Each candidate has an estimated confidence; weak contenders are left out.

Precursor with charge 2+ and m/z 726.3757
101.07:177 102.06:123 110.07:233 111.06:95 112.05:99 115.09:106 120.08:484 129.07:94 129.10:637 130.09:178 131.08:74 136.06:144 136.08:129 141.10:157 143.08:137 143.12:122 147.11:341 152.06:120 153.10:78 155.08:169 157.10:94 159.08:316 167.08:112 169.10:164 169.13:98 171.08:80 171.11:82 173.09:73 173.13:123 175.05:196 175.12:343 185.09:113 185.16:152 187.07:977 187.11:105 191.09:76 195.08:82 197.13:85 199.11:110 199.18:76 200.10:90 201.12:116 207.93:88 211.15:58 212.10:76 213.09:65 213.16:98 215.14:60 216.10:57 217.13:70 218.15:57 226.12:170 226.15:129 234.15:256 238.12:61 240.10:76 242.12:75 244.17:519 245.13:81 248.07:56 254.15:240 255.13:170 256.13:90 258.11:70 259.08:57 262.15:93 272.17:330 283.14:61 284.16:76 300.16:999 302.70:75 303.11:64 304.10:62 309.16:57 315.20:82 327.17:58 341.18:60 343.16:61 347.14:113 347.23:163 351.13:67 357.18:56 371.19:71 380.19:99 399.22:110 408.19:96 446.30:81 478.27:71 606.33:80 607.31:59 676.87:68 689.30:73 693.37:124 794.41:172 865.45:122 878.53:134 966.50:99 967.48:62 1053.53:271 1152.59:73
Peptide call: DALVSTATSC[+57.0215]VISK, 99%
Modified residues: carbamidomethylation on C10; Calculated monoisotopic mass: 1450.7337 Da; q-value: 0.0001; Order not shown by the fragments: D1-A2
Assigned peaks:
147.11: y_1
234.15: y_2
347.23: y_3
446.30: y_4
606.33: y_5
693.37: y_6
794.41: y_7
865.45: y_8
966.50: y_9
1053.53: y_10
1152.59: y_11
187.07: b_2
300.16: b_3
399.22: b_4
129.10: y_1-H2O
130.09: y_1-NH3
159.08: a_2
347.14: internal SC[+57.0215]V

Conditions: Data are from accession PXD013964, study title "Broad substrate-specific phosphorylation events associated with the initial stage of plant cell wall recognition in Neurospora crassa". Sample organism: Neurospora crassa. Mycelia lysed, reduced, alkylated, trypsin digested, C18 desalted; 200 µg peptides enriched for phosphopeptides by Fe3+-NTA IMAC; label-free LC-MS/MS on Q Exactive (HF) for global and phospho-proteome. Digestion enzyme: trypsin.